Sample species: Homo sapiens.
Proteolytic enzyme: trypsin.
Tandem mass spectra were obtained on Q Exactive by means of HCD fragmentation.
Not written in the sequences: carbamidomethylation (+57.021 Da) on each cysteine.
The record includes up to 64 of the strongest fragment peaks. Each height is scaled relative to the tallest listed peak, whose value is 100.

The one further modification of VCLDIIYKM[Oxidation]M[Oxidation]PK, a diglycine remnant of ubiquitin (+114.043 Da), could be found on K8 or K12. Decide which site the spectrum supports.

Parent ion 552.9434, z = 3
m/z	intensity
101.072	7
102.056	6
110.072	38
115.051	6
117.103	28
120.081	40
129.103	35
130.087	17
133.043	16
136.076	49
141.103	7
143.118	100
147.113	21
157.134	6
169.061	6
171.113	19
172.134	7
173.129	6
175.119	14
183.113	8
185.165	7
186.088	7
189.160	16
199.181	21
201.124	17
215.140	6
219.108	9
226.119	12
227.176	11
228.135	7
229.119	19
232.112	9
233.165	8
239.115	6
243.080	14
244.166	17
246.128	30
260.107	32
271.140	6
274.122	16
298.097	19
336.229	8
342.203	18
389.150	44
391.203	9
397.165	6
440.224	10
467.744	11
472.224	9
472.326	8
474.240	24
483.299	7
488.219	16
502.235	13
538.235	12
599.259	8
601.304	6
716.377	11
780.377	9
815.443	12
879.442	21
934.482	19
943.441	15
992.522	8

VCLDIIYK[GG]M[Oxidation]M[Oxidation]PK, modified at K8. Checked against y1 at 147.113, y2 at 244.166 and y4 at 538.235: K8 fits, no fit for K12.

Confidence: high, 99%
Assigned peaks:
| m/z | ion |
|---|---|
| 147.113 | y1 |
| 244.166 | y2 |
| 391.203 | y3 |
| 538.235 | y4 |
| 780.377 | y5 |
| 943.441 | y6 |
| 472.224 | y6++ |
| 260.107 | b2 |
| 488.219 | b4 |
| 601.304 | b5 |
| 129.103 | y1-H2O |
| 130.087 | y1-NH3 |
| 474.240 | y4-CH4SO |
| 716.377 | y5-CH4SO |
| 879.442 | y6-CH4SO |
| 440.224 | y6-CH4SO++ |
| 992.522 | y7-CH4SO |
| 232.112 | a2 |
| 342.203 | internal LDI |
| 389.150 | internal CLD |
| 502.235 | internal CLDI |
| 133.043 | C(cam) immonium |
| 136.076 | Y immonium |